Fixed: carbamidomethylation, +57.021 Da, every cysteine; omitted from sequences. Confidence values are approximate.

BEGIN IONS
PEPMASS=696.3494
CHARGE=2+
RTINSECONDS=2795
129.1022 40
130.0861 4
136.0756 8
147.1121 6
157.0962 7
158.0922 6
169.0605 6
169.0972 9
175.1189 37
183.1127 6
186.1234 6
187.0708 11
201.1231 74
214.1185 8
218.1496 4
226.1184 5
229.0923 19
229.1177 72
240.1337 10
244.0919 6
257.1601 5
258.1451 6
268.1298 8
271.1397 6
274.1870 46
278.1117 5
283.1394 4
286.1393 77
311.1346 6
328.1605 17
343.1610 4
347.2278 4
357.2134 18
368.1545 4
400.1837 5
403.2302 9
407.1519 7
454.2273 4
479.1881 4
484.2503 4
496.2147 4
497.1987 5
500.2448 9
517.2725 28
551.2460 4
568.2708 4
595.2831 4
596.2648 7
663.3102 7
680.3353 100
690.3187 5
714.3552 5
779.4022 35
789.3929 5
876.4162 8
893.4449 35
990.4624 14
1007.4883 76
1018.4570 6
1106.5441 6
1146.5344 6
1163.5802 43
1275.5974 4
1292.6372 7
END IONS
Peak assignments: 175.1189 = y1 | 274.1870 = y2 | 403.2302 = y3 | 517.2725 = y4 | 680.3353 = y5 | 779.4022 = y6 | 893.4449 = y7 | 1007.4883 = y8 | 1163.5802 = y10 | 229.1177 = b2 | 286.1393 = b3 | 158.0922 = y1-NH3 | 257.1601 = y2-NH3 | 500.2448 = y4-NH3 | 663.3102 = y5-NH3 | 876.4162 = y7-NH3 | 990.4624 = y8-NH3 | 1275.5974 = y11-NH3 | 268.1298 = b3-H2O | 595.2831 = b6-H2O | 596.2648 = b6-NH3 | 201.1231 = a2 | 258.1451 = a3 | 129.1022 = internal GV-CO | 157.0962 = internal GV | 169.0605 = internal EG-H2O | 186.1234 = internal VN-CO | 187.0708 = internal EG | 214.1185 = internal VN | 229.0923 = internal NN | 244.0919 = internal NE | 271.1397 = internal GVN | 278.1117 = internal YN | 328.1605 = internal VNN | 343.1610 = internal NEV | 400.1837 = internal EGVN | 136.0756 = imm Y
Putative peptide: VEGVNNVYNEVR - 99%
Modified residues: none; Bonds covered: 10 of 11; Protein match: Phospholipid-binding lipoprotein (PMI3689, B4EXN9); Position in protein: 102-113; Precursor neutral mass: 1390.684 Da; Residues whose order the peaks leave open: V1-E2

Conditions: Species listed for the study: Candida albicans and Proteus mirabilis HI4320. Conditions of this sample: strain: HI4320; medium: KBM cell culture medium; treatment: none (unconditioned medium); time: 5 h. Peptides were produced with trypsin as the protease. The experiment used Q Exactive HF as its mass spectrometer.